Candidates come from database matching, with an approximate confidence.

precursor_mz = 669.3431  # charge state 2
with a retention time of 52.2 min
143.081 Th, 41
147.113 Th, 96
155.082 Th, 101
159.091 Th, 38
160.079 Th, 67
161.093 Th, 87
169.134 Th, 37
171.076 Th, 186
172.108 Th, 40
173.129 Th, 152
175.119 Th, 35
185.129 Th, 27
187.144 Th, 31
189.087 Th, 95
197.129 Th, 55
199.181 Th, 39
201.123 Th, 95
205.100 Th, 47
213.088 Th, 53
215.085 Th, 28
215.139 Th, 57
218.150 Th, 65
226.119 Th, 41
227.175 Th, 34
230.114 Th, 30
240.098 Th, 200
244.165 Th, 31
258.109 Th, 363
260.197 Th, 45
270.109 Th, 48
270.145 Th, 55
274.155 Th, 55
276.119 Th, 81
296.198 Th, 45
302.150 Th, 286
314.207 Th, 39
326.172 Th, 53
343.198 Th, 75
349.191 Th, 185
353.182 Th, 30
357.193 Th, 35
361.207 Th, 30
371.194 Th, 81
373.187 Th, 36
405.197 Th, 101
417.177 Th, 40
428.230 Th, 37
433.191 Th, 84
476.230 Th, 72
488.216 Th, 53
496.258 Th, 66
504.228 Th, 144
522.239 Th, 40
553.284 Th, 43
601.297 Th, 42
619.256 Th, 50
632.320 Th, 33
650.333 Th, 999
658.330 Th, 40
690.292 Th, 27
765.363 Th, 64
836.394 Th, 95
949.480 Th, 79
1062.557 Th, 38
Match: TSSLLADPGFMAK
Confidence: 0.99
Other possibilities: n/a
PTMs: none | Matched intensity: 67% | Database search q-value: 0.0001 | Protein match: Heat shock protein sti1 (MMYC01_203500, A0A175W6P7) | Taxon: Madurella mycetomatis | Neutral mass: 1336.672 Da
Marked peaks: y1 147.11, internal PG 155.08, a2 161.09, b2-H2O 171.08, internal LA 185.13, b2 189.09, internal LL-CO 199.18, y2-NH3 201.12, internal DP 213.09, y2 218.15, internal LL 227.18, b3-H2O 258.11, internal DPG 270.11, b3 276.12, internal SLL-H2O 296.20, internal PGF 302.15, internal SLL 314.21, y3 349.19, b4-H2O 371.19, internal DPGF 417.18, internal PGFM 433.19, y4 496.26, internal PGFMA 504.23, y5 553.28, y6 650.33, y7 765.36, y8 836.39, y9 949.48, y10 1062.56

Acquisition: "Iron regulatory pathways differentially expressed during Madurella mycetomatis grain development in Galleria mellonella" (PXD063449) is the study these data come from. Biological source: Madurella mycetomatis. Recorded for this sample: strain: MM55; material: mycelia; treatment: iron limitation; time: 7 days; medium: iron-deplete yeast nitrogen base with glucose and glutamine, pH 6.5; extract: SDS lysate, FASP tryptic digest. The enzyme used for digestion was trypsin. Data were collected with HCD fragmentation on Q Exactive.